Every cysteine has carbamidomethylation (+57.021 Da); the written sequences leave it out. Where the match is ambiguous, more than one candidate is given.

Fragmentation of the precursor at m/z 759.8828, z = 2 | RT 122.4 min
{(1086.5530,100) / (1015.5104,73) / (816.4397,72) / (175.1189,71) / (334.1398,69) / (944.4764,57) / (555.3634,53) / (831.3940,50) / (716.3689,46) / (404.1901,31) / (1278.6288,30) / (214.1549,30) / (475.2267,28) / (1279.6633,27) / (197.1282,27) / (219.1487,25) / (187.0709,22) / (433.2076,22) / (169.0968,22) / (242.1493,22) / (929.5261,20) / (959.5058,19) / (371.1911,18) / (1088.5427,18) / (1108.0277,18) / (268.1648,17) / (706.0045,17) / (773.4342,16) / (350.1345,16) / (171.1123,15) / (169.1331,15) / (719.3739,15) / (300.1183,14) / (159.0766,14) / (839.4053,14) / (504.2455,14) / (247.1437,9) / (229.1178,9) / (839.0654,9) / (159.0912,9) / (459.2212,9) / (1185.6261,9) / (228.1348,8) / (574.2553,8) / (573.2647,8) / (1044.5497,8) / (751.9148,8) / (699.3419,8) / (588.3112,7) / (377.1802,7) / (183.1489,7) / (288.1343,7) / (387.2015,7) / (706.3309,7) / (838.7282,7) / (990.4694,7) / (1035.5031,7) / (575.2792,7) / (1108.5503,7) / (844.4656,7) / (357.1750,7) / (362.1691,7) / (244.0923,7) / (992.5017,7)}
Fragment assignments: [(175.1189, "y1"), (404.1901, "y4"), (475.2267, "y5"), (588.3112, "y6"), (716.3689, "y7"), (831.3940, "y8"), (944.4764, "y9"), (1015.5104, "y10"), (1086.5530, "y11"), (1185.6261, "y12"), (187.0709, "b2"), (334.1398, "b3"), (433.2076, "b4"), (504.2455, "b5"), (575.2792, "b6"), (699.3419, "y7-NH3"), (159.0766, "a2"), (171.1123, "internal VA"), (214.1549, "internal QL-CO"), (219.1487, "internal FV-CO"), (229.1178, "internal LD"), (242.1493, "internal QL"), (244.0923, "internal DQ"), (247.1437, "internal FV"), (357.1750, "internal LDQ"), (362.1691, "internal DFV"), (371.1911, "internal AALD")]
Proposed peptide: ADFVAALDQLAGGDR, firm
Chemical formula: C65H103N19O23; Calculated monoisotopic mass: 1517.7474 Da; Backbone bonds with an ion: 11 of 14; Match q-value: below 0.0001; From protein: Rhodanese domain-containing protein (SPO2892, Q5LPF6); Location: 86-100; Taxon: Ruegeria pomeroyi; Residues the ladder does not order: A1-D2, G12-D14

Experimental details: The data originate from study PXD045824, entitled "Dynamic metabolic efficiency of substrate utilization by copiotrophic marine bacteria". Species in the dataset: Alteromonas macleodii and Ruegeria pomeroyi DSS-3. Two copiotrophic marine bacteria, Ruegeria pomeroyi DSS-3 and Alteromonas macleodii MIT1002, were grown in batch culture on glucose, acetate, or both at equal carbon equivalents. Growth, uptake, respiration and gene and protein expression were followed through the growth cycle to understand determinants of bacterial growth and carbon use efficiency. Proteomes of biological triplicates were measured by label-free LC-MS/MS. Sample conditions: strain: DSS-3; material: cells; medium: acetate. Digestion: trypsin. Instrument for these spectra: Orbitrap Fusion.